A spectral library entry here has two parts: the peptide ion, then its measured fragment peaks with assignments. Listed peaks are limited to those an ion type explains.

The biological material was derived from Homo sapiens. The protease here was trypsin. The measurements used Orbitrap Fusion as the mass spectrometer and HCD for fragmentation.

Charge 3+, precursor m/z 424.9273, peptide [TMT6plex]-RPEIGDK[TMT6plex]
193.639 (I=11) "b(1)^2+"
230.169 (I=95) "cleaved tag"
246.153 (I=7) "y(2)^2+"
306.685 (I=27) "b(3)^2+"
376.274 (I=100) "y(1)"
386.267 (I=15) "b(1)"
449.252 (I=64) "b(6)^2+"
491.300 (I=21) "y(2)"
548.322 (I=75) "y(3)"
595.337 (I=72) "b(3)-17"
612.357 (I=9) "b(3)"
661.404 (I=15) "y(4)"
782.462 (I=7) "b(5)"
887.489 (I=11) "y(6)"
Est. probability: 99%

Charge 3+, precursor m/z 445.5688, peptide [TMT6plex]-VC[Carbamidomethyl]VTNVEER
133.042 (I=18) "imm(C(cam))"
158.091 (I=13) "y(1)-17"
175.118 (I=42) "y(1)"
186.123 (I=11) "internal NV-28"
198.086 (I=4) "internal TN-18"
201.122 (I=5) "internal VT"
214.120 (I=4) "internal NV"
216.096 (I=6) "internal TN"
230.169 (I=25) "cleaved tag"
286.148 (I=4) "y(2)-18"
287.135 (I=6) "y(2)-17"
301.241 (I=15) "a(1)"
304.161 (I=37) "y(2)"
329.237 (I=53) "b(1)"
415.189 (I=7) "y(3)-18"
433.203 (I=33) "y(3)"
461.272 (I=18) "a(2)"
489.268 (I=100) "b(2)"
532.271 (I=23) "y(4)"
560.339 (I=18) "a(3)"
588.335 (I=26) "b(3)"
629.285 (I=16) "y(5)-17"
646.314 (I=30) "y(5)"
671.374 (I=10) "b(4)-18"
689.385 (I=9) "b(4)"
730.333 (I=10) "y(6)-17"
747.361 (I=16) "y(6)"
803.429 (I=7) "b(5)"
Est. probability: 99%

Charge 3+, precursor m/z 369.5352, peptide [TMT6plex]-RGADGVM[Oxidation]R
157.109 (I=4) "y(1)-18"
158.092 (I=6) "y(1)-17"
175.118 (I=15) "y(1)"
193.640 (I=4) "b(1)^2+"
222.150 (I=3) "b(2)^2+"
230.169 (I=4) "cleaved tag"
258.155 (I=15) "y(2)-64"
315.181 (I=42) "b(4)^2+"
343.691 (I=14) "b(5)^2+"
348.202 (I=100) "precursor-64^3+"
393.226 (I=9) "b(6)^2+"
414.244 (I=25) "y(4)-64"
426.266 (I=12) "b(2)-17"
478.242 (I=1) "y(4)"
497.300 (I=7) "b(3)-17"
529.268 (I=6) "y(5)-64"
612.327 (I=5) "b(4)-17"
657.328 (I=3) "y(7)-64"
669.356 (I=7) "b(5)-17"
686.378 (I=2) "b(5)"
Est. probability: 98%

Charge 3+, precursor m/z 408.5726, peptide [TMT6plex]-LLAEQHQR
158.092 (I=5) "y(1)-17"
175.118 (I=47) "y(1)"
220.621 (I=24) "y(3)^2+"
230.170 (I=22) "cleaved tag"
266.124 (I=10) "internal QH"
276.138 (I=15) "y(4)-17^2+"
285.167 (I=4) "y(2)-18"
286.150 (I=19) "y(2)-17"
303.176 (I=44) "y(2)"
315.257 (I=18) "a(1)"
343.253 (I=86) "b(1)"
423.205 (I=6) "y(3)-17"
428.341 (I=12) "a(2)"
440.235 (I=48) "y(3)"
456.338 (I=100) "b(2)"
499.378 (I=8) "a(3)"
527.373 (I=61) "b(3)"
551.267 (I=25) "y(4)-17"
568.292 (I=18) "y(4)"
628.418 (I=6) "a(4)"
656.415 (I=29) "b(4)"
679.321 (I=5) "y(5)-18"
697.338 (I=8) "y(5)"
751.348 (I=4) "y(6)-17"
768.367 (I=8) "y(6)"
784.476 (I=7) "b(5)"
881.456 (I=4) "y(7)"
Est. probability: 99%

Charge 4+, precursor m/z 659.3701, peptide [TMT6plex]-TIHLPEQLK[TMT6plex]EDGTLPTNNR
175.118 (I=11) "y(1)"
199.107 (I=19) "internal PT"
227.102 (I=17) "internal PE"
230.169 (I=31) "cleaved tag"
291.183 (I=52) "b(3)^2+"
301.155 (I=9) "y(5)^2+"
303.221 (I=4) "a(1)"
331.216 (I=27) "b(1)"
347.724 (I=6) "b(4)^2+"
355.160 (I=18) "internal PEQ"
403.202 (I=6) "y(3)"
416.307 (I=13) "a(2)"
426.290 (I=5) "b(2)-18"
444.300 (I=95) "b(2)"
460.773 (I=4) "b(6)^2+"
487.307 (I=3) "internal K[TMT6plex]E"
504.249 (I=6) "y(4)"
553.363 (I=25) "a(3)"
581.359 (I=100) "b(3)"
584.275 (I=12) "y(5)-17"
601.302 (I=49) "y(5)"
666.446 (I=8) "a(4)"
694.444 (I=24) "b(4)"
714.390 (I=10) "y(6)"
737.396 (I=15) "y(11)^2+"
793.935 (I=13) "y(12)^2+"
815.434 (I=5) "y(7)"
848.959 (I=4) "y(13)-18^2+"
849.452 (I=9) "y(13)-17^2+"
857.966 (I=14) "y(13)^2+"
872.457 (I=36) "y(8)"
913.488 (I=5) "y(14)-18^2+"
922.490 (I=12) "y(14)^2+"
962.495 (I=6) "y(15)-17^2+"
971.013 (I=41) "y(15)^2+"
987.479 (I=10) "y(9)"
1116.524 (I=9) "y(10)"
Est. probability: 99%